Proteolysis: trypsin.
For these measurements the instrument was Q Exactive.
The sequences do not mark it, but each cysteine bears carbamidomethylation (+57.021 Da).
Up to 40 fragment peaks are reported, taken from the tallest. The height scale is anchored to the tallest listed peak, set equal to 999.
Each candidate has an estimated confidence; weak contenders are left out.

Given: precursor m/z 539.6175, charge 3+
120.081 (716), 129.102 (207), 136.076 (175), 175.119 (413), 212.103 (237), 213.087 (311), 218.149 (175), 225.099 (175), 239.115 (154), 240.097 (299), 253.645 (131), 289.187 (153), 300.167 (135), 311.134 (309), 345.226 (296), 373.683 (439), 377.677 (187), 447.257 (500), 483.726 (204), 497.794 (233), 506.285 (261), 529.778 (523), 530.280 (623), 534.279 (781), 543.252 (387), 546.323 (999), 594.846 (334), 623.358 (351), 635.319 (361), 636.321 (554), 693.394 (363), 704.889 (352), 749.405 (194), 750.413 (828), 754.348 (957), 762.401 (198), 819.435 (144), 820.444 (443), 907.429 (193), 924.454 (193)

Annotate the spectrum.
mz,ion
120.081,imm F
129.102,y1-H2O
218.149,y2
289.187,y3
377.677,b7++
447.257,y5
543.252,b5
546.323,y6
693.394,y7
750.413,y8
754.348,b7
907.429,b9-NH3
924.454,b9

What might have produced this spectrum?
AERGEPNLGFVSAAAK
Match confidence: 99%